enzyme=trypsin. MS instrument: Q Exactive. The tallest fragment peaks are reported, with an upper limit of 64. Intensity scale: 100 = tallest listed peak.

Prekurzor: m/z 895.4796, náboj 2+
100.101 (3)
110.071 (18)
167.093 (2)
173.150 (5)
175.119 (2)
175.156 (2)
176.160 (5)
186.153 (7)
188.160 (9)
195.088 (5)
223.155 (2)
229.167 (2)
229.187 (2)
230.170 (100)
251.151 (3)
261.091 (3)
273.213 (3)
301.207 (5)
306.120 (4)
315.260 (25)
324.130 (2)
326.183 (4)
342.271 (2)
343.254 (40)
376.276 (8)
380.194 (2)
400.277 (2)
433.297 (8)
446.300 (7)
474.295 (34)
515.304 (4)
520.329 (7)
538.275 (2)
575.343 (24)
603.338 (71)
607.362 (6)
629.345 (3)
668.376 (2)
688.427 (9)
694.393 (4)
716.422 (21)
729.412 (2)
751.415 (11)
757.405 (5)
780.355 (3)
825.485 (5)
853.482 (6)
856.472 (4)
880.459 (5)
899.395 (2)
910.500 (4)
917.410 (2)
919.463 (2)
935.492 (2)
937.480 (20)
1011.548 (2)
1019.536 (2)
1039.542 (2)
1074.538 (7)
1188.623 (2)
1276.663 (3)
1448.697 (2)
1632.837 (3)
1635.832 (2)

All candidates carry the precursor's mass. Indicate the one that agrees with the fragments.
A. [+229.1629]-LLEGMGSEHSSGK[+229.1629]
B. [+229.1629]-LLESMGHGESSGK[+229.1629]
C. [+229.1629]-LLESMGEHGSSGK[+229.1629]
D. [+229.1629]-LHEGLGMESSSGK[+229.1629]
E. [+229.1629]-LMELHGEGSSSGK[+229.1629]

(E)

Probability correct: 99%
Labelled peaks:
y1 +K[+229.1629]	376.276
y2 +G	433.297
y3 +S	520.329
y4 +S	607.362
y5 +S	694.393
y6 +G	751.415
y7 +E	880.459
y8 +G	937.480
y9 +H	1074.538
b1 +[+229.1629]-L	343.254
b2 +M	474.295
b3 +E	603.338
b4 +L	716.422
b5 +H	853.482
b6 +G	910.500
b7 +E	1039.542
y8-H2O	919.463
a1	315.260
a2	446.300
a3	575.343
a4	688.427
a5	825.485
a7	1011.548
int(HG-CO)	167.093
int(HG)	195.088
int(LH-CO)	223.155
int(LH)	251.151
int(ME)	261.091
int(HGE-H2O)	306.120
int(HGE)	324.130
int(ELH)	380.194
Imm-H	110.071
tag ion	230.170